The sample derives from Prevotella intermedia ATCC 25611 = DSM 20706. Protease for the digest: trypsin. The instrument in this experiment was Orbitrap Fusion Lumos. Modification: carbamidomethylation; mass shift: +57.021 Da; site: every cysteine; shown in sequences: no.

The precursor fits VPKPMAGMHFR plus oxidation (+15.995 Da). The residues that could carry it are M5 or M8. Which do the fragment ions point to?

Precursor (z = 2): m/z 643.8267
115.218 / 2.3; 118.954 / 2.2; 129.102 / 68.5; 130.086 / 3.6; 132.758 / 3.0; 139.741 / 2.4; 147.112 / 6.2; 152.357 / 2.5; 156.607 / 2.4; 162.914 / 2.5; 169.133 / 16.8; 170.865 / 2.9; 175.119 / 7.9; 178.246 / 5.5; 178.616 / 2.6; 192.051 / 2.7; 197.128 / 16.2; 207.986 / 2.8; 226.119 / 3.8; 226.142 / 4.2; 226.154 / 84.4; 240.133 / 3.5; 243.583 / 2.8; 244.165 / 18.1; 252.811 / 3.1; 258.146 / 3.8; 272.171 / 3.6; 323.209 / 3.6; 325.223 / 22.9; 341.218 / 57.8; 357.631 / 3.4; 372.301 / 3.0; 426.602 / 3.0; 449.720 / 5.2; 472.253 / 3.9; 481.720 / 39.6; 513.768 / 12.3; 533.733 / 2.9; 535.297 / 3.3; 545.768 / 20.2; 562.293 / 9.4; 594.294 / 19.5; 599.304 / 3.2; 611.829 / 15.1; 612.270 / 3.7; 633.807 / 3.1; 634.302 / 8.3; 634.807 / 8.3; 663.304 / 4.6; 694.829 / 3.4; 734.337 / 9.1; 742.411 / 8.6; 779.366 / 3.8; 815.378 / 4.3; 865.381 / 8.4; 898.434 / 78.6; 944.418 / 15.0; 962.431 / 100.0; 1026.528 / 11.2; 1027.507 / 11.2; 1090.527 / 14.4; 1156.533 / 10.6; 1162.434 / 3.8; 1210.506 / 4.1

The modified site is M8, giving VPKPMAGM(ox)HFR. The site that agrees with y5 at 663.304 and y6 at 734.337 is M8 and not M5.

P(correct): 99%
Assigned peaks:
169.133 a2
175.119 y1
197.128 b2
323.209 internal PKP
325.223 b3
449.720 y8-64(2+)
481.720 y8(2+)
513.768 y9-64(2+)
545.768 y9(2+)
562.293 y10-64(2+)
594.294 y10(2+)
599.304 y5-64
611.829 prec-64(2+)
663.304 y5
734.337 y6
865.381 y7
898.434 y8-64
962.431 y8
1026.528 y9-64
1090.527 y9